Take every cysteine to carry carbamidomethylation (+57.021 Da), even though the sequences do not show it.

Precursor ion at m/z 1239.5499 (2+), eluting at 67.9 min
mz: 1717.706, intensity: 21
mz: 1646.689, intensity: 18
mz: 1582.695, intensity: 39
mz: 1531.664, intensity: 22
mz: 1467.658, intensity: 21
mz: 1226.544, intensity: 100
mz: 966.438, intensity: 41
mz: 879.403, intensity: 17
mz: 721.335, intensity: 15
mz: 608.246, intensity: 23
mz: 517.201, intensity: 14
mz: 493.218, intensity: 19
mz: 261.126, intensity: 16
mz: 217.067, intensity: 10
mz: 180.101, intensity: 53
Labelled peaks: 493.218 y3+ +CWK, 608.246 y4+ +D, 721.335 y5+ +L, 879.403 y7+ +GT, 966.438 y8+ +S, 1226.544 y10+ +PY, 1531.664 y13+ +GTM(ox), 1646.689 y14+ +D, 1717.706 y15+ +A, 261.126 b2+ +IM(ox), 1467.658 y13-CH4SO+, 1582.695 b15-NH3+
Hits:
* IM(ox)SQTALADGTM(ox)PYSGTLDCWK, probability 0.90
Modified residues: oxidation on M2 and oxidation on M12
Monoisotopic mass: 2477.0913 Da
Precursor mass error: -2.4 ppm
Bond coverage: 10 of 21
Source protein: Mitochondrial carrier protein (PANT1444_LOCUS5938, A0A7S0EB55)
Location: 245-266
Precursor neutral mass: 2477.085 Da
Residues whose order the peaks leave open: I1-M2, S3-L7, G10-M12, P13-Y14, G16-T17, C20-K22

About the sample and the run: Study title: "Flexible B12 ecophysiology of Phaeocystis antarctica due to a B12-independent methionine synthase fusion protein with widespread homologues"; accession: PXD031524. organism=Phaeocystis antarctica. Tryptic digests of culture proteins; trap and C18 reverse-phase nano-LC (140 min gradient) on a Q Exactive Orbitrap, data-dependent top-10 MS2, label-free. Peptides were generated by digestion with trypsin. Measured on Q Exactive.